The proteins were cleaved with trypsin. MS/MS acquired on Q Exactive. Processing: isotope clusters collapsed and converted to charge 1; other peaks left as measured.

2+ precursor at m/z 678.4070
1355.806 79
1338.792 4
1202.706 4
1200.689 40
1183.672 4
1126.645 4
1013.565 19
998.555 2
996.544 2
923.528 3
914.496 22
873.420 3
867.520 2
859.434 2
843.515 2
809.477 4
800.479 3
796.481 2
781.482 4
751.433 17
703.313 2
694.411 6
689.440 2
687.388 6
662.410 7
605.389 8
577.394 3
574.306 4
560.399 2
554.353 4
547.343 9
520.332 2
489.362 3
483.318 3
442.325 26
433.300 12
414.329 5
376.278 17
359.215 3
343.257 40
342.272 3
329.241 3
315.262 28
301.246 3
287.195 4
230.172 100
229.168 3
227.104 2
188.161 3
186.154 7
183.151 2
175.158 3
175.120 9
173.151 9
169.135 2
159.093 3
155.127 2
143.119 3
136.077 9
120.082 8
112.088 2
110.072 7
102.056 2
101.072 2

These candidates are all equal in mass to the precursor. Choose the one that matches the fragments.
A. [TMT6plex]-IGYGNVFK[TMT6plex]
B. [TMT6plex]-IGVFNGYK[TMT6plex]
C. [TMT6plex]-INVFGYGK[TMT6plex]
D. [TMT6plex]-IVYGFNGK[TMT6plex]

(D)
Looking at matched b and y ions, we get 3 for A, 3 for B, 5 for C and 13 for D.

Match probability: 99%
Explained peaks: [(376.278, "y1"), (433.300, "y2"), (547.343, "y3"), (694.411, "y4"), (751.433, "y5"), (914.496, "y6"), (1013.565, "y7"), (343.257, "b1"), (442.325, "b2"), (605.389, "b3"), (662.410, "b4"), (809.477, "b5"), (923.528, "b6"), (996.544, "y7-NH3"), (315.262, "a1"), (414.329, "a2"), (577.394, "a3"), (781.482, "a5"), (120.082, "imm. F"), (136.077, "imm. Y"), (230.172, "tag ion")]